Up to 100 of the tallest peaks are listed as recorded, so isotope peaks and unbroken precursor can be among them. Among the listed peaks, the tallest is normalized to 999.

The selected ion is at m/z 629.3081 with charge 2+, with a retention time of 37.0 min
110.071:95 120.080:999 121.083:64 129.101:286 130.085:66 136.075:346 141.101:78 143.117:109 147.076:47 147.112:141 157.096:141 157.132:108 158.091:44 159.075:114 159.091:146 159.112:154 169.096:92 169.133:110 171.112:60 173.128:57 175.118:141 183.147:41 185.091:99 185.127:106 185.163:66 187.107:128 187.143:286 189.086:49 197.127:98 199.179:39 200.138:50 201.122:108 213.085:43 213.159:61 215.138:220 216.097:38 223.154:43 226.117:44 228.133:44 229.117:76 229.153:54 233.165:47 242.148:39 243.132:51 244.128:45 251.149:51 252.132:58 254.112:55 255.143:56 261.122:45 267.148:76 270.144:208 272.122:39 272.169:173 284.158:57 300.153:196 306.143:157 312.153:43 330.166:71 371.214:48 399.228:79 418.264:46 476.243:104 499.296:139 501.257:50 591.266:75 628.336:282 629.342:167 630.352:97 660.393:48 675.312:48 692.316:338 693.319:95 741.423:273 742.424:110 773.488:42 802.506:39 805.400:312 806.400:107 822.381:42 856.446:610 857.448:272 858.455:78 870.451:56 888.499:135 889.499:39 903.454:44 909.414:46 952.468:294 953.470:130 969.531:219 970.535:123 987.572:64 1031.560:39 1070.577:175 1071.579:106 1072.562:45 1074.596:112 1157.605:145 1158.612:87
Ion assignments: 120.08 is F immonium, 692.32 is y6, 805.40 is y7, 952.47 is y8, 306.14 is b3, 175.12 is y1, 953.47 is y8 iso1, 159.08 is b2, 806.40 is y7 iso1, 476.24 is y4, 693.32 is y6 iso1, 591.27 is y5, 330.17 is int(LTD), 121.08 is F immonium iso1, 158.09 is y1-NH3, 312.15 is int(LTD-H2O)
Possible peptides:
* TGFFLTDETAR [very high]
PTMs: none; Molecular formula: C56H84N14O19; Theoretical neutral mass: 1256.6037 Da; Matched intensity: 26%

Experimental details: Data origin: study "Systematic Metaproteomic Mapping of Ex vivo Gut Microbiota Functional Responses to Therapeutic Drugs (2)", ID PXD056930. Sample details: organism: human gut metagenome; material: feces (ex vivo cultured gut microbiota). The protease used was trypsin. Note that the data were acquired on Orbitrap Exploris 480 with HCD fragmentation.